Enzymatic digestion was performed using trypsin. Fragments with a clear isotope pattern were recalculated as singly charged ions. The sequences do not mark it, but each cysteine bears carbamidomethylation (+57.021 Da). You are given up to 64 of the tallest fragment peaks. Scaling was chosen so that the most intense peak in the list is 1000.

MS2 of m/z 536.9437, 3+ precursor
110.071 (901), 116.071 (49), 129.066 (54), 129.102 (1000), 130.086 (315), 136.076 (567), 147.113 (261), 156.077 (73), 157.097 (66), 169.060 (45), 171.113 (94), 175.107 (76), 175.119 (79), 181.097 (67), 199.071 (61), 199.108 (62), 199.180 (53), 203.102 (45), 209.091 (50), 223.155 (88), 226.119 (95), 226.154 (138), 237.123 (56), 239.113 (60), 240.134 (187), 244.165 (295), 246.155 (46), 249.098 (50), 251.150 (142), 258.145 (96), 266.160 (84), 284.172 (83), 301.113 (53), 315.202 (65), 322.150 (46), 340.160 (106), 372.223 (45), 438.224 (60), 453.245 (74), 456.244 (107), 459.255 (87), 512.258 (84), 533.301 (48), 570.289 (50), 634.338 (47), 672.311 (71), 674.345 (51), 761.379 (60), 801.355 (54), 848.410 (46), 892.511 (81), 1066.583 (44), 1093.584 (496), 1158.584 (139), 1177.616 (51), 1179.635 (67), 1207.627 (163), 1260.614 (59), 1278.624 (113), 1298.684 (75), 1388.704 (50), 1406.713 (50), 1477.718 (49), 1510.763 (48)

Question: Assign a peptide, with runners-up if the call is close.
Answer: TTHLINKEECVHK
Estimated probability: 0.99

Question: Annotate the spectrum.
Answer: 147.113: y1 +K | 284.172: y2 +H | 672.311: y5 +ECV | 801.355: y6 +E | 1406.713: y11 | 203.102: b2 +TT | 340.160: b3 +H | 453.245: b4 +L | 129.102: y1-H2O | 130.086: y1-NH3 | 266.160: y2-H2O | 1388.704: y11-H2O | 322.150: b3-H2O | 175.107: a2 | 110.071: H immonium

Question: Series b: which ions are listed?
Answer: b2, b3 and b4.

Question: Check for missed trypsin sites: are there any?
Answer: 1: after K7.